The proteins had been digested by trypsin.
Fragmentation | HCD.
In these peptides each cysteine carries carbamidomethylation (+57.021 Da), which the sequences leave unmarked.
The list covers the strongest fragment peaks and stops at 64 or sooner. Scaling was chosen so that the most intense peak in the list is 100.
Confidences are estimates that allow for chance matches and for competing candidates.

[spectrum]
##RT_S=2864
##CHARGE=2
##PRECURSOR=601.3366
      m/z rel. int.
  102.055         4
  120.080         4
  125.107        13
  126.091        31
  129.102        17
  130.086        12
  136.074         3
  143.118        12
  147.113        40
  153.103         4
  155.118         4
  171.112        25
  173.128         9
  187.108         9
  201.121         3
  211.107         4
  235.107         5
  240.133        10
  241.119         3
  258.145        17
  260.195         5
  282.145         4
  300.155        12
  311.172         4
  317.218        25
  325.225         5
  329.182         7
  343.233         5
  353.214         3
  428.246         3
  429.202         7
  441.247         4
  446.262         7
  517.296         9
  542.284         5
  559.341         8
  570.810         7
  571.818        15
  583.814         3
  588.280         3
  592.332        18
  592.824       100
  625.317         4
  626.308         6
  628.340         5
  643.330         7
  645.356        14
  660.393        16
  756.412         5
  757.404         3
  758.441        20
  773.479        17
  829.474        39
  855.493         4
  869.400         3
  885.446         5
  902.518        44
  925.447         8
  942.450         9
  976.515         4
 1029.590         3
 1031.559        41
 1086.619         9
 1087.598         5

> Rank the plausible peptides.
[Acetyl]-KEELTLEGIK
Conf.: 99%

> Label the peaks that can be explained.
m/z 102.055: immonium E
m/z 129.102: y1-H2O+
m/z 130.086: y1-NH3+
m/z 143.118: a1+
m/z 147.113: y1+
m/z 171.112: b1+
m/z 260.195: y2+
m/z 282.145: b2-H2O+
m/z 300.155: b2+
m/z 317.218: y3+
m/z 428.246: y4-H2O+
m/z 429.202: b3+
m/z 446.262: y4+
m/z 542.284: b4+
m/z 559.341: y5+
m/z 592.332: p-H2O++
m/z 592.824: p-NH3++
m/z 625.317: b5-H2O+
m/z 626.308: b5-NH3+
m/z 643.330: b5+
m/z 660.393: y6+
m/z 756.412: b6+
m/z 773.479: y7+
m/z 885.446: b7+
m/z 902.518: y8+
m/z 925.447: b8-NH3+
m/z 1031.559: y9+

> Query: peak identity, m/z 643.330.
At m/z 643.330: b5+, corresponding to the first 5 residues (KEELT), charge 1+.

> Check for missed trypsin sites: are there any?
1, namely after K1.